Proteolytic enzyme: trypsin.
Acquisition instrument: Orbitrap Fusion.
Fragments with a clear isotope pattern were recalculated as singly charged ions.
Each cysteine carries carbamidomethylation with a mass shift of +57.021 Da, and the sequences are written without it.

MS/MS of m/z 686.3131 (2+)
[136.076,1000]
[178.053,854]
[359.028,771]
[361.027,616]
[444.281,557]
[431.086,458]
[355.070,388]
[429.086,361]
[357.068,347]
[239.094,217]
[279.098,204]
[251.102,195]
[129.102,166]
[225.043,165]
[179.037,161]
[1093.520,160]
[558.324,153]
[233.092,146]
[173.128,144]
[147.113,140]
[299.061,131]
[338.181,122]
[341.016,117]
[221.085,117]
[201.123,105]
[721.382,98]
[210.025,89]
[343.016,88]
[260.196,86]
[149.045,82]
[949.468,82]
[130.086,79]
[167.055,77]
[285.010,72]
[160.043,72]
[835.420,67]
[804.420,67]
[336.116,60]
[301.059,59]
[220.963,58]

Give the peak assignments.
147.11,y1 +K
260.20,y2 +L
444.28,y4 +PS
558.32,y5 +N
721.38,y6 +Y
835.42,y7 +N
949.47,y8 +N
1093.52,y10 +GS
279.10,b2 +YD
336.12,b3 +G
129.10,y1-18
130.09,y1-17
251.10,a2
136.08,imm(Y)

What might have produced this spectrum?
* YDGSNNYNPSLK 99%

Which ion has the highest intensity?
Peak m/z 136.076 -> imm(Y): the immonium ion of tyrosine.

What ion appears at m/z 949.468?
m/z 949.468 is assigned as y8, that is, the last 8 residues (NNYNPSLK), charge 1+.

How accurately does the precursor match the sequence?
The m/z calculates to 686.3124, so the error is +1.0 ppm.